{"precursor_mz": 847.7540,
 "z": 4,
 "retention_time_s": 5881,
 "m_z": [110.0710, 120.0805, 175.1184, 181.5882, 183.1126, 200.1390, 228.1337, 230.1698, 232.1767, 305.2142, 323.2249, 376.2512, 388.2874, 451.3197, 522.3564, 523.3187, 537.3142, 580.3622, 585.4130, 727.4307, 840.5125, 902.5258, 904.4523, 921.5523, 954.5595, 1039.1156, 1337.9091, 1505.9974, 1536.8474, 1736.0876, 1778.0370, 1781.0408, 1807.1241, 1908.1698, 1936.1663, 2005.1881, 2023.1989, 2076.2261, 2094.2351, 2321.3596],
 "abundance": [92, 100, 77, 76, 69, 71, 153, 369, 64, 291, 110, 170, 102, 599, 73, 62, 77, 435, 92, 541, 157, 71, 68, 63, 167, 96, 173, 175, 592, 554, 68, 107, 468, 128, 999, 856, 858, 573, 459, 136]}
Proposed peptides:
  (tmtpro)-K(tmtpro)K(tmtpro)PAPATEAESALNLNLFEK(tmtpro)	confident, 99%
Precursor mass error: -1.5 ppm | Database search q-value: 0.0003 | Species: Mus musculus
Assignments: {"imm F": 120.0805, "internal LN-28": 200.1390, "internal LN": 228.1337, "tag ion": 305.2142, "y1": 451.3197, "y2": 580.3622, "b2^2+": 585.4130, "y3": 727.4307, "y4": 840.5125, "y5": 954.5595, "b12-17^2+": 1039.1156, "b4": 1337.9091, "b6": 1505.9974, "b8": 1736.0876, "b9": 1807.1241, "a10": 1908.1698, "b10": 1936.1663, "b11-18": 2005.1881, "b11": 2023.1989, "b12-18": 2076.2261, "b12": 2094.2351, "b14": 2321.3596}

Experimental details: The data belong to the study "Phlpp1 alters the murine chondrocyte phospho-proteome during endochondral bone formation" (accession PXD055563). Material from Mus musculus was analysed. Sample conditions: material: chondrocytes; extract: total protein (unenriched); fraction: 05. Proteins were digested with trypsin. Spectrometer: Orbitrap Fusion Lumos.